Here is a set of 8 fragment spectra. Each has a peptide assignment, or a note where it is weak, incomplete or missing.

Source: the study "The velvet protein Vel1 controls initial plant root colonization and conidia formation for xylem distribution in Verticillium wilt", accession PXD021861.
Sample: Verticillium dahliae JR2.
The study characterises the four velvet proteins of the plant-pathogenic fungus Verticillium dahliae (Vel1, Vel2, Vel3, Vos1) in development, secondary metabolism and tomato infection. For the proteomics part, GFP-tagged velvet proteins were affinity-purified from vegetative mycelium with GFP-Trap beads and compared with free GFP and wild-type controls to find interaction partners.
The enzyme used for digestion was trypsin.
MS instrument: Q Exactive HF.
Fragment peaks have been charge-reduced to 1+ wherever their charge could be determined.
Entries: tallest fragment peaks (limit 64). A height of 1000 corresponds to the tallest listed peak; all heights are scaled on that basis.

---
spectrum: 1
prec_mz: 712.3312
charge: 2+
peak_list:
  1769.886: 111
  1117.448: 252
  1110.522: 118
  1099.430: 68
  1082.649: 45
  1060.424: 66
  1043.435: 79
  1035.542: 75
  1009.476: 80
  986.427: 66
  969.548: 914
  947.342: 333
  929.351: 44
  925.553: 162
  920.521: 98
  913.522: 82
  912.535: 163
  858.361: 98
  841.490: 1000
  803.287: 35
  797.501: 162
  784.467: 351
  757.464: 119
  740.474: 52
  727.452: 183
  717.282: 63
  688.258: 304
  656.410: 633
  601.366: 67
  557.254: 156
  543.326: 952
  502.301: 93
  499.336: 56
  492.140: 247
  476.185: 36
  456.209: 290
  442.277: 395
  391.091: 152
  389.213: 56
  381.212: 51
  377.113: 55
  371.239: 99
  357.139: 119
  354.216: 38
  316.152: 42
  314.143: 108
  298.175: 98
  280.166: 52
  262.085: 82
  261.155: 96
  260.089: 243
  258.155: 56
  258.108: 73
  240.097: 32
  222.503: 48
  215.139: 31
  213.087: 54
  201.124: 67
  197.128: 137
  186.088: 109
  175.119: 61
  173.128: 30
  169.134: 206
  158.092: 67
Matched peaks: none made
Proposed peptide: unknown

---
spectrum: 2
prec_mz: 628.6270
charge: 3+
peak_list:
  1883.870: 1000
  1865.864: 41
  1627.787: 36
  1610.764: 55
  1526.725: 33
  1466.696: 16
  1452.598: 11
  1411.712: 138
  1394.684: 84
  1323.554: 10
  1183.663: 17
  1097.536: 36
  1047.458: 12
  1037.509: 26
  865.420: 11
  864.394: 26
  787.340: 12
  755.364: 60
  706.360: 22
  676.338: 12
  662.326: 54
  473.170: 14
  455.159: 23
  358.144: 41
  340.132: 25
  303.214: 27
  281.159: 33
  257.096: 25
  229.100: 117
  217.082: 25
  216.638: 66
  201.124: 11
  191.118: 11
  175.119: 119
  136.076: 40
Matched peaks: 175.119 is y1, 216.638 is y3^2, 281.159 is y4^2, 1097.536 is y8, 1411.712 is y11, 706.360 is y11^2, 1526.725 is y12, 1627.787 is y13, 257.096 is b2, 358.144 is b3, 473.170 is b4, 787.340 is b7, 1047.458 is b9, 662.326 is y10-17^2, 1394.684 is y11-17, 755.364 is y12-17^2, 1610.764 is y13-17, 340.132 is b3-18, 455.159 is b4-18, 229.100 is a2, 1883.870 is p, 217.082 is int(TD), 136.076 is immonium Y
Proposed peptide: C(+39.99)LTDASRPYFEETRR, 0.75

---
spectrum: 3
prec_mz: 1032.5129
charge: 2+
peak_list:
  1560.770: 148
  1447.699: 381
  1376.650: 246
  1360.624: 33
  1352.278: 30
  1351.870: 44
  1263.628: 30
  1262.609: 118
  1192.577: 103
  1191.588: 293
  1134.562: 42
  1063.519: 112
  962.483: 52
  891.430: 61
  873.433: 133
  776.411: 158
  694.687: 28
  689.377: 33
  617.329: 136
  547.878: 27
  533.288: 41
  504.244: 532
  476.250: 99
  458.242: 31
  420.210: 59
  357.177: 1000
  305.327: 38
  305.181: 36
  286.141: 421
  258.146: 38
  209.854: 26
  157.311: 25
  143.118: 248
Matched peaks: 305.181 is y3, 420.210 is y4, 533.288 is y5, 689.377 is y7, 776.411 is y8, 891.430 is y9, 962.483 is y10, 1063.519 is y11, 1134.562 is y12, 1191.588 is y13, 1262.609 is y14, 1376.650 is y15, 1447.699 is y16, 1560.770 is y17, 286.141 is b2, 357.177 is b3, 504.244 is b4, 617.329 is b5, 873.433 is b8, 143.118 is a1, 258.146 is a2, 476.250 is a4
Proposed peptide: (+57.02)-IDAFIANAGATADSGVIDGTK, 0.75

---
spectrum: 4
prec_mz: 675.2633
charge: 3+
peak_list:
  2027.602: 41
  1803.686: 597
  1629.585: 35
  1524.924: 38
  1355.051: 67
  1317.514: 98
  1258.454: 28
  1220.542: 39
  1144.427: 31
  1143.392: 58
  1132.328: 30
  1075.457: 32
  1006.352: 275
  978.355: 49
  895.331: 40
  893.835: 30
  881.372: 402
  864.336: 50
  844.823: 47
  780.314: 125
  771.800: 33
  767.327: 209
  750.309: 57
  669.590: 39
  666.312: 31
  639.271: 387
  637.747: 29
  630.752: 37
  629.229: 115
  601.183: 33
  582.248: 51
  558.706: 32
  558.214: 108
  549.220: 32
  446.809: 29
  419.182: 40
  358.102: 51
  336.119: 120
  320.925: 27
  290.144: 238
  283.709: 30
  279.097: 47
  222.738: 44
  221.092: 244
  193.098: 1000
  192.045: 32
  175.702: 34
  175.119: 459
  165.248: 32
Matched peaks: none made
Proposed peptide: no reliable match

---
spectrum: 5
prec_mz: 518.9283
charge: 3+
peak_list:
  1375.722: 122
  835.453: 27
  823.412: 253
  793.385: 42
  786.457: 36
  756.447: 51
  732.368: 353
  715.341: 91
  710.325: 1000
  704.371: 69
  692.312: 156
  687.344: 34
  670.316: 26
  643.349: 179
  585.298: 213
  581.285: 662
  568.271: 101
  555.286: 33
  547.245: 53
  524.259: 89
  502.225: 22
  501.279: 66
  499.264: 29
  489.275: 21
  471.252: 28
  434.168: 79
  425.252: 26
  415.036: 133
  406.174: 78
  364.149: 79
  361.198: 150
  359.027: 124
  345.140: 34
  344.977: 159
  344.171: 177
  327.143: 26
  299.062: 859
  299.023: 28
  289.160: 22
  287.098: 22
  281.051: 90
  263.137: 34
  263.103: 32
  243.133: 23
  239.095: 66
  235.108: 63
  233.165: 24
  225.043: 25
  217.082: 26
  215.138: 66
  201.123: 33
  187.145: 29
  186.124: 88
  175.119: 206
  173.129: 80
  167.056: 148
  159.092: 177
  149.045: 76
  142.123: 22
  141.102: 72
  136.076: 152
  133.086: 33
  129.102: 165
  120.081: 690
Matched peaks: 175.119 is y1, 361.198 is y2, 524.259 is y3, 581.285 is y4, 710.325 is y5, 823.412 is y6, 186.124 is b1, 471.252 is b4, 585.298 is b5, 732.368 is b6, 344.171 is y2-17, 692.312 is y5-18, 141.102 is b2-18^2, 568.271 is b5-17, 715.341 is b6-17, 704.371 is a6, 215.138 is int(LE-28), 243.133 is int(LE), 287.098 is int(GDN), 434.168 is int(GDNF), 120.081 is immonium F, 136.076 is immonium Y, 159.092 is immonium W
Proposed peptide: (+57.02)-KIGDNFLEGYWR, 0.60 or K(+57.02)IGDNFLEGYWR, 0.10 or KIGD(+57.02)NFLEGYWR, 0.05
Same sequence; the site is what is uncertain.

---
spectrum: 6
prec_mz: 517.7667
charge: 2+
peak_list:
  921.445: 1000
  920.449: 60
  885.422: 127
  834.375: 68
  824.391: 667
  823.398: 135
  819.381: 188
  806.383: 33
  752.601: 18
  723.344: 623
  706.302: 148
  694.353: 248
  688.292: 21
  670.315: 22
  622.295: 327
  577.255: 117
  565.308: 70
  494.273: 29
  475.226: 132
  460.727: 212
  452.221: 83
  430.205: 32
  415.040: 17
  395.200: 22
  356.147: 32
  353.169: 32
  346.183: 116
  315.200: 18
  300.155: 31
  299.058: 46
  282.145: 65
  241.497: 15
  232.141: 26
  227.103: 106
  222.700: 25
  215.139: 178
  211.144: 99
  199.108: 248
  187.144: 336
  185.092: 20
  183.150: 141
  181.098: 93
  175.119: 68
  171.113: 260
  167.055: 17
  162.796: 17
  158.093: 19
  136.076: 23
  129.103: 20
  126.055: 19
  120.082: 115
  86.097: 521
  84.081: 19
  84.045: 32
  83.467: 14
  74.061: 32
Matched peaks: 175.119 is y1, 232.141 is y2, 494.273 is y4, 565.308 is y5, 694.353 is y6, 823.398 is y7, 920.449 is y8, 460.727 is y8^2, 211.144 is b2, 158.093 is y1-17, 183.150 is a2, 282.145 is int(EAV-18), 300.155 is int(EAV), 356.147 is int(PEE), 84.045 is immonium E-18, 86.097 is immonium L/I, 136.076 is immonium Y, 921.445 is y8 iso1
Proposed peptide: IPEEAVYGR via the M+1 peak, 0.90
Backbone bonds with an ion: 7 of 8

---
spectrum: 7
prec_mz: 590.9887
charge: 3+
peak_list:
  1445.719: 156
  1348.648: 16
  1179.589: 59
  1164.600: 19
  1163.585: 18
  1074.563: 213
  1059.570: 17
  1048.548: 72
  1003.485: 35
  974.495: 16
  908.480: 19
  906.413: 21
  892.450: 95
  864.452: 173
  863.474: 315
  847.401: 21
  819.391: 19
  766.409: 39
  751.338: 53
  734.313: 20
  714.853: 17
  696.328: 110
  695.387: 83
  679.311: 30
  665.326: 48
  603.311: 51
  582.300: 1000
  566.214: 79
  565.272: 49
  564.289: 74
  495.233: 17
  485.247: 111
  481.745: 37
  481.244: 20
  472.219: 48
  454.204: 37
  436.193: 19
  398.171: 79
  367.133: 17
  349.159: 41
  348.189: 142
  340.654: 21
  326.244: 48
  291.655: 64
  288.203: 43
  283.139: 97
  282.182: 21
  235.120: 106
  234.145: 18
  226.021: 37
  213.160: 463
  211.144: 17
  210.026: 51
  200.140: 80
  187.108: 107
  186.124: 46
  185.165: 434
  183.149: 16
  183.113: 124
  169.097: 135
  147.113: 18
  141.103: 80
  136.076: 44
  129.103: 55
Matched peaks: 147.113 is y1, 234.145 is y2, 348.189 is y3, 485.247 is y4, 582.300 is y5, 291.655 is y5^2, 695.387 is y6, 863.474 is y8, 1048.548 is y10, 1163.585 is y11, 1348.648 is y13, 1445.719 is y14, 213.160 is b2, 326.244 is b3, 908.480 is b9, 129.103 is y1-18, 564.289 is y5-18, 565.272 is y5-17, 283.139 is y5-17^2, 714.853 is y14-17^2, 185.165 is a2, 141.103 is int(PA-28), 169.097 is int(PA), 183.149 is int(LP-28), 211.144 is int(LP), 235.120 is int(PH), 282.182 is int(LPA), 398.171 is int(PANN(+0.98)), 436.193 is int(PHNS)
Proposed peptide: IVLPANN(+0.98)GQPAIPHNSK, 0.95
Backbone bonds with an ion: 12 of 16

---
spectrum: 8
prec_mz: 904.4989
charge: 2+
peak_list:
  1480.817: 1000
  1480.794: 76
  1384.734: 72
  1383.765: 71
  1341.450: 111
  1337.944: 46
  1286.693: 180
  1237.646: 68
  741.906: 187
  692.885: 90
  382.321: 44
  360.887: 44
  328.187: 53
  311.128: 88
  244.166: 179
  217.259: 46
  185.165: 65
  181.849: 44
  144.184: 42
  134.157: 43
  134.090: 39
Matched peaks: 244.166 is y2, 1383.765 is y12, 1480.817 is y13, 328.187 is b3, 185.165 is a2
Proposed peptide: VIDPPPIVQLEINNPK, carrying a sodium ion in place of a proton (+21.982 Da) at an undetermined site, 0.40